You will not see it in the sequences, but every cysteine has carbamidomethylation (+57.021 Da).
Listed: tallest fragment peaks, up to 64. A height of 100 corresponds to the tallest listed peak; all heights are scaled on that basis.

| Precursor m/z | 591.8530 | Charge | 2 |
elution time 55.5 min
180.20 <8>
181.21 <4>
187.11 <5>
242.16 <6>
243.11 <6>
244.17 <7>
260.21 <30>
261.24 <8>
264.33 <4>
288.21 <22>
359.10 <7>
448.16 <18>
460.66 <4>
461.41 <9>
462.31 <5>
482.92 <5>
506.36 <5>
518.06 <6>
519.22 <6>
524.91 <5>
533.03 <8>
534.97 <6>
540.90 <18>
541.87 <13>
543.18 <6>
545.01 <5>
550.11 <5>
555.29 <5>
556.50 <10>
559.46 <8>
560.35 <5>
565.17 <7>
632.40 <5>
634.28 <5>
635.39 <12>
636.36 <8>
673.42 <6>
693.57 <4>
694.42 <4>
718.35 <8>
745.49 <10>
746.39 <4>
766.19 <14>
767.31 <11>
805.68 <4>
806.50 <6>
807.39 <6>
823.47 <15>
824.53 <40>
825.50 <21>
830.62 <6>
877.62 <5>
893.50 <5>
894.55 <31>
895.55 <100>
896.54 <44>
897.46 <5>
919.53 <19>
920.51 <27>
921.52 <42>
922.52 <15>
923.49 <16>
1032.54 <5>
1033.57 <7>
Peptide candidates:
1. TWAGK[Label:2H(4)]EELLK[Label:2H(4)] | firm
Elemental formula: C54H79[2H]8N13O16
Mass error: +1.6 ppm
Intensity explained: 43%
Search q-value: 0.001
Neutral mass: 1181.691 Da
Order not shown by the fragments: T1-W2, G4-K5, E7-L8
Peak annotations:
y2 264.33
y4 506.36
y5 635.39
y7 824.53
y8 895.55
y8^2 448.16
b2 288.21
b3 359.10
b8 919.53
b9 1032.54
y8-18 877.62
a2 260.21
y7+i 825.50
y8+i 896.54

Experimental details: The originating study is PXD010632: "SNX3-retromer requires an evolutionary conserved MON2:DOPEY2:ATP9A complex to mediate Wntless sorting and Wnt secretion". Derived from Homo sapiens. Sample details: strain: RPE-1; material: cell lysate; extract: GFP nanotrap immunoprecipitation; silac channels: GFP (light), GFP-SNX3 (medium), GFP-SNX12 (heavy). Digestion enzyme: trypsin. The measurements used LTQ Orbitrap Velos as the mass spectrometer and CID for fragmentation. MS2 resolution: low (0.5 m/z tolerance).